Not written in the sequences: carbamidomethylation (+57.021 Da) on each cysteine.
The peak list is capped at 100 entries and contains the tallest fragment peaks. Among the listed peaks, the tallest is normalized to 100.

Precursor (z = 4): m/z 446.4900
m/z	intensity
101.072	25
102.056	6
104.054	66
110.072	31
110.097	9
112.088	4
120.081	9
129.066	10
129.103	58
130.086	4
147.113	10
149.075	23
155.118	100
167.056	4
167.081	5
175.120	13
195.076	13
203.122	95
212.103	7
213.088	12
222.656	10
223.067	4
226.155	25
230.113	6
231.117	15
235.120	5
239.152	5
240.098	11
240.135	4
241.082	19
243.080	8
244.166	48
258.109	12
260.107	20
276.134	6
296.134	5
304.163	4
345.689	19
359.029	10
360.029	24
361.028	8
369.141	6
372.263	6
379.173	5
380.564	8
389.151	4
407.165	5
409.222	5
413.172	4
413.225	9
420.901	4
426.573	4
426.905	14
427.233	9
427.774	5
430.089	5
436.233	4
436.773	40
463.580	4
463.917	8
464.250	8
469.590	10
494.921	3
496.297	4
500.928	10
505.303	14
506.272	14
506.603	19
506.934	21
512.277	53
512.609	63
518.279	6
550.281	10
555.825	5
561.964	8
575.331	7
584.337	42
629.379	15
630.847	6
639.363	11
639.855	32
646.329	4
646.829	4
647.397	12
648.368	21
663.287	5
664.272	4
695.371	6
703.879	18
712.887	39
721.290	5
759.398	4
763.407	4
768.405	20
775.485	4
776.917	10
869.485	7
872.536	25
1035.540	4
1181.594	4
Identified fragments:
147.11,y1
244.17,y2
372.26,y3
647.40,y5
775.49,y6
872.54,y7
436.77,y7^2
505.30,y8^2
555.83,y9^2
584.34,y10^2
648.37,y11^2
712.89,y12^2
776.92,y13^2
518.28,y13^3
561.96,y14^3
231.12,b2
129.10,y1-H2O
130.09,y1-NH3
226.16,y2-H2O
575.33,y10-H2O^2
639.36,y11-H2O^2
639.86,y11-NH3^2
703.88,y12-H2O^2
768.41,y13-NH3^2
203.12,a2
230.11,int QE-CO
235.12,int HP
240.10,int QE-H2O
258.11,int QE
260.11,int MQ
276.13,int FQ
296.13,int GTH
389.15,int MQE
629.38,int PKFQK
101.07,imm(Q)
102.06,imm(E)
104.05,imm(M)
110.07,imm(H)
120.08,imm(F)
Call: VMQEQGTHPKFQKPK
ID confidence: 99%
Formula: C79H127N23O22S
Intensity explained: 54%
From protein: Myosin-9 (MYH9, P35579)
Position in protein: 546-560
Neutral mass: 1781.931 Da
Order not fixed by the main ion series: F11-Q12

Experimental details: The biological material was derived from Homo sapiens. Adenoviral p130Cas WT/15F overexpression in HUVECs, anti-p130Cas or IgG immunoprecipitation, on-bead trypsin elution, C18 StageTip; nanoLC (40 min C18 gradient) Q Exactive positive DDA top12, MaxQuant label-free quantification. Recorded for this sample: strain: HUVEC; material: endothelial cell lysate immunoprecipitate; treatment: VEGF; time: 60 min; method: nanoLC-MS/MS Q Exactive, label-free DDA. Enzyme: trypsin. Fragmentation by HCD.